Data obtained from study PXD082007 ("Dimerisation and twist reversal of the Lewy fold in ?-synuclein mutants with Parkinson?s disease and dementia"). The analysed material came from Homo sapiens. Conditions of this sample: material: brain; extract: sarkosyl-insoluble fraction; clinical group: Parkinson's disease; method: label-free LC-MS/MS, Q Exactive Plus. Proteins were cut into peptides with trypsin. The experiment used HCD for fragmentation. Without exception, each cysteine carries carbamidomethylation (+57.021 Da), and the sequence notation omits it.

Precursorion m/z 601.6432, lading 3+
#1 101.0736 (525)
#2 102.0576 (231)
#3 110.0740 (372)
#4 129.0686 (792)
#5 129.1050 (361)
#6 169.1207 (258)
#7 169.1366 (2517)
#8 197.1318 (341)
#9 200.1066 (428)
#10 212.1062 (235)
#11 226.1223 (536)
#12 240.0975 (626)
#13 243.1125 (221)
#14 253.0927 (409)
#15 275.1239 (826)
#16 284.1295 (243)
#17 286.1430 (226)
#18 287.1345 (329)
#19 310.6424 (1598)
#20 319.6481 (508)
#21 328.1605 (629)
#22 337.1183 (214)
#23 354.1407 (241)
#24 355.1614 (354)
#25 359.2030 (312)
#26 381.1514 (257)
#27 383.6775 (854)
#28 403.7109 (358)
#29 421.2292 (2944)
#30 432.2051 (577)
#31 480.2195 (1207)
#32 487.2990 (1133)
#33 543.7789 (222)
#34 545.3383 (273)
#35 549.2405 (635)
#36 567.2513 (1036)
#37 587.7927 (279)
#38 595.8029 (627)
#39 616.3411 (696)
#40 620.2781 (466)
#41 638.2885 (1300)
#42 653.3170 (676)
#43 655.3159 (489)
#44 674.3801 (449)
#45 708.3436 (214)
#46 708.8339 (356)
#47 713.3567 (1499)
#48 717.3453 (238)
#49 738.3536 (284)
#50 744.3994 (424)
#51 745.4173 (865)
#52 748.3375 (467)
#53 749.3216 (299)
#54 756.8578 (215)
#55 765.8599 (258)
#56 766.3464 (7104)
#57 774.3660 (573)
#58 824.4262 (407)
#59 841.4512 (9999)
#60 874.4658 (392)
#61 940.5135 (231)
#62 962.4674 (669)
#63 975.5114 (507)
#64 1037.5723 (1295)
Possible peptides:
1. HN[Deamidated]QVSAQPVPQEPSRK (98%)
Precursor mass error: +0.4 ppm
Matched intensity: 68%
Bonds covered: 11 of 15
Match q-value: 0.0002
Source protein: Catenin delta-2 (CTNND2, Q9UQB3)
Location: 1137-1152
Species: Homo sapiens
Observed mass: 1801.908 Da
Residues the ladder does not order: H1-N2, P13-K16
Peak assignments: {"b2": 253.0927, "b5-H2O²⁺": 275.1239, "b5²⁺": 284.1295, "int. SAQ": 287.1345, "b6-H2O²⁺": 310.6424, "b6²⁺": 319.6481, "int. PQE": 355.1614, "b3": 381.1514, "b7²⁺": 383.6775, "y7²⁺": 421.2292, "b8²⁺": 432.2051, "b4": 480.2195, "y4": 487.2990, "b5-H2O": 549.2405, "b5": 567.2513, "y5": 616.3411, "b6-H2O": 620.2781, "b6": 638.2885, "a7": 738.3536, "y6": 744.3994, "b7-H2O": 748.3375, "b7-NH3": 749.3216, "b7": 766.3464, "y7-NH3": 824.4262, "y7": 841.4512, "y8": 940.5135, "b9": 962.4674, "y9": 1037.5723}